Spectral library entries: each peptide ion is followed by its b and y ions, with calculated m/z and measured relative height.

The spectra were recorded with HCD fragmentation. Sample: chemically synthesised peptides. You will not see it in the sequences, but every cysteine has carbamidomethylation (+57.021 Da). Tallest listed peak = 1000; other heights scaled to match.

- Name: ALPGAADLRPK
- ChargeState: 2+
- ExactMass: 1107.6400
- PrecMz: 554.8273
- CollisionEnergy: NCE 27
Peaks
185.13 (20) b2
462.77 (1000) y9(2+)
513.35 (30) y4
699.41 (20) y6
827.47 (20) y8
924.53 (40) y9

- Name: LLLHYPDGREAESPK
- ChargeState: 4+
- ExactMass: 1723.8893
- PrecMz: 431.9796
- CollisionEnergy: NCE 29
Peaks
147.11 (90) y1
227.18 (90) b2
244.17 (230) y2
331.20 (110) y3
362.51 (70) y10(3+)
437.22 (1000) y8(2+)
462.55 (670) y12(3+)
477.32 (60) b4
494.58 (20) b13(3+)
494.74 (80) y9(2+)
500.25 (210) y13(3+)
531.28 (30) y5
537.94 (160) y14(3+)
543.26 (850) y10(2+)
624.80 (870) y11(2+)
660.32 (20) y6
693.33 (190) y12(2+)
749.87 (20) y13(2+)
873.44 (30) y8
1085.52 (120) y10

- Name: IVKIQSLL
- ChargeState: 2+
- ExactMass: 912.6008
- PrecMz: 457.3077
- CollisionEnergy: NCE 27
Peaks
132.10 (770) y1
213.16 (300) b2
245.19 (150) y2
332.22 (40) y3
335.22 (120) b6(2+)
341.25 (30) b3
391.76 (30) b7(2+)
454.34 (90) b4
460.28 (40) y4
582.40 (100) b5
669.43 (640) b6
701.46 (1000) y6
782.51 (350) b7
800.52 (390) y7

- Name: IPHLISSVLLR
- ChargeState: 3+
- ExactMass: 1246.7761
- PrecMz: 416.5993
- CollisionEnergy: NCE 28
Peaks
175.12 (160) y1
201.15 (70) y3(2+)
211.14 (10) b2
231.15 (10) b4(2+)
250.68 (30) y4(2+)
287.69 (10) b5(2+)
288.20 (350) y2
331.21 (20) b6(2+)
337.71 (30) y6(2+)
348.20 (180) b3
401.29 (1000) y3
461.29 (260) b4
500.36 (240) y4
519.33 (110) y9(2+)
567.85 (200) y10(2+)
574.37 (110) b5
587.39 (210) y5
661.40 (40) b6
674.42 (280) y6
748.44 (90) b7
787.50 (100) y7
847.50 (30) b8
900.59 (120) y8

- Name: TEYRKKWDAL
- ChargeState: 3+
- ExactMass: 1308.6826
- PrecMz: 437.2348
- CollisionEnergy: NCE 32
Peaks
132.10 (1000) y1
203.14 (200) y2
231.10 (330) b2
380.72 (20) y6(2+)
403.73 (110) b6(2+)
496.77 (230) b7(2+)
540.30 (740) y8(2+)
550.26 (100) b4
554.28 (370) b8(2+)
589.80 (700) b9(2+)
604.82 (510) y9(2+)
632.34 (40) y5
678.36 (130) b5
760.44 (40) y6
806.45 (150) b6
992.53 (100) b7

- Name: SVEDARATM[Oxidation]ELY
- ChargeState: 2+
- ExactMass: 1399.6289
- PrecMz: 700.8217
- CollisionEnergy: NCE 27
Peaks
182.08 (210) y1
187.11 (310) b2
295.17 (130) y2
316.15 (60) b3
424.21 (20) y3
431.18 (40) b4
489.22 (120) b9(2+)
502.21 (20) b5
553.74 (910) b10(2+)
571.24 (20) y4
610.28 (100) b11(2+)
658.32 (80) b6
729.35 (80) b7
830.40 (130) b8
899.43 (50) y7
970.47 (60) y8
977.44 (180) b9
1085.49 (90) y9
1106.48 (1000) b10
1214.54 (200) y10
1219.56 (230) b11